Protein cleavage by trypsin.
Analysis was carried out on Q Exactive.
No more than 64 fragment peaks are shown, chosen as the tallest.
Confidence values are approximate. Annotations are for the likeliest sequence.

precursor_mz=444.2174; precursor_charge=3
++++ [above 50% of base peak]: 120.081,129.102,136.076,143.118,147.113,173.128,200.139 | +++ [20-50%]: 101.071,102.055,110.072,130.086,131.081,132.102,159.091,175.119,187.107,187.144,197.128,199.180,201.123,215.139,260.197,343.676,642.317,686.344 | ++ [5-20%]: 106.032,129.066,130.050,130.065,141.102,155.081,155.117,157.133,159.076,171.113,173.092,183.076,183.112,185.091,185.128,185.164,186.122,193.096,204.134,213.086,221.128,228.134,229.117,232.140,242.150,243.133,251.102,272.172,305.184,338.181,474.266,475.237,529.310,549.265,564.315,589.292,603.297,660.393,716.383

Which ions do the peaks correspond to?
101.071 (imm(Q)); 102.055 (a1+); 110.072 (imm(H)); 136.076 (imm(Y)); 173.092 (a2+); 175.119 (y1+); 183.076 (b2-H2O+); 338.181 (y2+); 475.237 (y3+); 603.297 (y4+); 716.383 (y5+)

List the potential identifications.
EAAVEDLQHYR (confidence 0.85); another sequence or form (confidence 0.15)

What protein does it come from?
Phosphatidylserine decarboxylase proenzyme, mitochondrial isoform X1 (pisd, A0AC58JJ26), residues 193 to 203.